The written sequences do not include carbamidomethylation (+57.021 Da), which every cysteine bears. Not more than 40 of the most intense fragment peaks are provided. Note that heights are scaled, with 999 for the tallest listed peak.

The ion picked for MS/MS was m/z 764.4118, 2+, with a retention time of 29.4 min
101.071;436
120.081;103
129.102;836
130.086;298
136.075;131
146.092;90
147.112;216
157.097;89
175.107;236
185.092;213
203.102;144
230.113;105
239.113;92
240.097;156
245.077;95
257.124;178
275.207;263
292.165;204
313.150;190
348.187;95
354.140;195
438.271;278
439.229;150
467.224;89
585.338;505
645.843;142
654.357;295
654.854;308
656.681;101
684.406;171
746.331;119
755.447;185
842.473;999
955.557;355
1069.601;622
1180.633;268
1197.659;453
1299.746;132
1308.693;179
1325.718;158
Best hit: TTQQNISAVFYKK
Estimated confidence: 99%
Mods: none | Calculated mass: 1526.8093 Da | Intensity explained: 84% | Bonds covered: 11 of 12 | Observed mass: 1526.809 Da
Fragment assignments:
101.071;436 [Imm-Q]
120.081;103 [Imm-F]
129.102;836 [y1-18]
130.086;298 [y1-17]
136.075;131 [Imm-Y]
146.092;90 [none]
147.112;216 [y1]
157.097;89 [none]
175.107;236 [a2]
185.092;213 [b2-18]
203.102;144 [b2]
230.113;105 [int. TQ]
239.113;92 [none]
240.097;156 [none]
245.077;95 [none]
257.124;178 [int. QQ]
275.207;263 [y2]
292.165;204 [int. YK]
313.150;190 [b3-18]
348.187;95 [none]
354.140;195 [none]
438.271;278 [y3]
439.229;150 [none]
467.224;89 [none]
585.338;505 [y4]
645.843;142 [none]
654.357;295 [y11-18^2]
654.854;308 [y11-17^2]
656.681;101 [none]
684.406;171 [y5]
746.331;119 [none]
755.447;185 [y6]
842.473;999 [y7]
955.557;355 [y8]
1069.601;622 [y9]
1180.633;268 [y10-17]
1197.659;453 [y10]
1299.746;132 [none]
1308.693;179 [y11-17]
1325.718;158 [y11]

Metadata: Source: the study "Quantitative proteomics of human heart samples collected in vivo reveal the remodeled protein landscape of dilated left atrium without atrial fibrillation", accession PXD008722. Biological source: Homo sapiens. The digesting enzyme was trypsin. Instrument = Q Exactive; fragmentation = HCD.